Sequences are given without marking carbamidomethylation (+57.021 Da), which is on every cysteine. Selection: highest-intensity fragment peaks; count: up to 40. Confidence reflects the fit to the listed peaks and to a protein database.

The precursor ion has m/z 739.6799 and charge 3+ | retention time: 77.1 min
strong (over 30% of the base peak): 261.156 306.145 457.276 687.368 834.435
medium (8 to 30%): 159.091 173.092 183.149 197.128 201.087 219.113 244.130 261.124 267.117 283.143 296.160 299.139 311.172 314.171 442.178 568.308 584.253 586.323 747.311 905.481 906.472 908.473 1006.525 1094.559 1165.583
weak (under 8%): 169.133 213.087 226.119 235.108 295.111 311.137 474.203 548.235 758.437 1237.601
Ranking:
1. AAYMFYYATETAFTEPVNK	near certain
Elemental formula: C104H145N21O31S
Explained intensity: 70%
Backbone bonds with an ion: 10 of 18
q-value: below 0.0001
Assigned peaks: 169.13: internal PV-28, 173.09: internal AT, 197.13: internal PV, 219.11: internal AF, 235.11: internal AY, 244.13: y2-17, 261.16: y2, 267.12: internal YM-28, 283.14: internal FY-28, 295.11: internal YM, 306.15: b3, 311.14: internal FY, 311.17: internal PVN, 442.18: internal YMF, 457.28: y4, 474.20: internal FYY, 568.31: y5-18, 584.25: b5, 586.32: y5, 687.37: y6, 747.31: b6, 834.44: y7, 905.48: y8, 1006.53: y9

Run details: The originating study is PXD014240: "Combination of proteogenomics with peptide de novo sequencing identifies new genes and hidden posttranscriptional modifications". Species of origin: Sordaria macrospora. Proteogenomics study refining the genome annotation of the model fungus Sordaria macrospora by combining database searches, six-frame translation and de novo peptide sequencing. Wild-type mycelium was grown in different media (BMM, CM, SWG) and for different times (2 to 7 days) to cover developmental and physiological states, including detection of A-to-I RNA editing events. The sample: strain: R19027 (wild type); genotype: wild type; genome: PRJNA391581; material: mycelium; time: 7 days; medium: BMM liquid medium; method: trypsin digestion, pH 8. The digesting enzyme was trypsin.